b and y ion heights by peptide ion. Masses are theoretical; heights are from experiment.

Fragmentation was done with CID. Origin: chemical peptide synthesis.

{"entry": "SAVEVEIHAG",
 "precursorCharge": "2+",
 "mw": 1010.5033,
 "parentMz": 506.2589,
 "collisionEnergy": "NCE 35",
 "mz": [147.076, 159.076, 258.145, 284.135, 387.187, 397.219, 427.224, 433.224, 462.743, 468.743, 486.256, 526.262, 615.298, 625.330, 728.383, 754.373, 853.441, 865.441],
 "intensity": [0.01, 0.07, 0.21, 0.22, 0.25, 0.20, 1.00, 0.12, 0.02, 0.21, 0.28, 0.47, 0.13, 0.56, 0.17, 0.67, 0.25, 0.16],
 "annotation": ["y2", "b2", "b3", "y3", "b4", "y4", "y8^2", "b8^2", "y9^2", "b9^2", "b5", "y5", "b6", "y6", "b7", "y7", "y8", "b8"]}

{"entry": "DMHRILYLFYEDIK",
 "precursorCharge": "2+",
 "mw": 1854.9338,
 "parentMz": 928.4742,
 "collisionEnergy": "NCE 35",
 "mz": [260.197, 375.224, 384.134, 465.237, 504.266, 521.779, 540.235, 545.776, 595.313, 602.318, 653.319, 658.860, 667.330, 676.845, 736.911, 741.366, 766.403, 798.879, 805.440, 814.398, 855.421, 870.961, 1042.550, 1090.546, 1189.619, 1203.630, 1316.714, 1352.682, 1472.815, 1481.725, 1596.752, 1709.836],
 "intensity": [0.02, 0.07, 0.03, 0.05, 0.11, 0.06, 0.08, 0.01, 0.14, 0.02, 0.12, 0.04, 0.25, 0.11, 0.07, 0.11, 0.32, 0.71, 0.11, 0.40, 0.22, 1.00, 0.44, 0.15, 0.43, 0.07, 0.04, 0.13, 0.02, 0.27, 0.57, 0.12],
 "annotation": ["y2", "y3", "b3", "b7^2", "y4", "b8^2", "b4", "y8^2", "b9^2", "y9^2", "b5", "y10^2", "y5", "b10^2", "y11^2", "b11^2", "b6", "b12^2", "y12^2", "y6", "b13^2", "y13^2", "b8", "y8", "b9", "y9", "y10", "b10", "y11", "b11", "b12", "b13"]}

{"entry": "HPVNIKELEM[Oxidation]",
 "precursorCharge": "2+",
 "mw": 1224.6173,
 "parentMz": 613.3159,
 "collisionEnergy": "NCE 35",
 "mz": [235.119, 334.187, 408.180, 448.230, 466.272, 530.793, 537.222, 544.786, 561.314, 665.317, 689.409, 778.401, 818.452, 892.444, 931.536, 991.513, 1060.579, 1088.566],
 "intensity": [0.47, 0.05, 0.11, 0.21, 0.21, 0.32, 0.11, 1.00, 0.11, 0.11, 0.11, 0.05, 0.11, 0.21, 0.11, 0.53, 0.16, 0.21],
 "annotation": ["b2", "b3", "y3", "b4", "b8^2", "b9^2", "y4", "y9^2", "b5", "y5", "b6", "y6", "b7", "y7", "b8", "y8", "b9", "y9"]}

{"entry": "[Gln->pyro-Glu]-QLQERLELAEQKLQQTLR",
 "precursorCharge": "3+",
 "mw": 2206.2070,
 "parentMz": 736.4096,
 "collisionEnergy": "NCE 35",
 "mz": [288.203, 353.182, 389.251, 440.730, 443.777, 482.225, 497.272, 507.806, 517.309, 532.790, 572.328, 607.846, 638.326, 645.368, 664.388, 725.388, 751.410, 758.452, 781.930, 785.452, 845.960, 863.502, 880.452, 886.547, 909.989, 928.023, 960.513, 993.536, 1014.605, 1017.055, 1064.573, 1143.648, 1193.616, 1214.685, 1321.675, 1449.770],
 "intensity": [0.03, 0.05, 0.08, 0.03, 0.08, 0.03, 0.04, 0.11, 0.24, 0.02, 0.03, 0.09, 0.08, 0.69, 0.19, 0.03, 0.07, 1.00, 0.35, 0.05, 0.05, 0.04, 0.47, 0.34, 0.04, 0.01, 0.01, 0.36, 0.13, 0.03, 0.41, 0.06, 0.45, 0.02, 0.27, 0.05],
 "annotation": ["y2", "b3", "y3", "b7^2", "y7^2", "b4", "b8^2", "y8^2", "y4", "b9^2", "y9^2", "y10^2", "b5", "y5", "y11^2", "b12^2", "b6", "y6", "b13^2", "y13^2", "b14^2", "y14^2", "b7", "y7", "b15^2", "y15^2", "b16^2", "b8", "y8", "b17^2", "b9", "y9", "b10", "y10", "b11", "b12"]}

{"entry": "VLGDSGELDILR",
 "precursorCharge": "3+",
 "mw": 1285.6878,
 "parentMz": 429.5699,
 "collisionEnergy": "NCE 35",
 "mz": [175.119, 201.147, 213.160, 258.661, 270.181, 288.203, 315.203, 379.724, 385.208, 401.287, 408.235, 509.264, 516.314, 529.262, 537.775, 594.317, 629.398, 658.304, 771.388, 886.415],
 "intensity": [0.09, 0.08, 0.15, 0.06, 0.01, 0.32, 0.63, 0.04, 0.05, 0.51, 0.06, 0.02, 1.00, 0.26, 0.22, 0.06, 0.18, 0.46, 0.04, 0.05],
 "annotation": ["y1", "y3^2", "b2", "y4^2", "b3", "y2", "y5^2", "y6^2", "b4", "y3", "y7^2", "y9^2", "y4", "b6", "y10^2", "y11^2", "y5", "b7", "b8", "b9"]}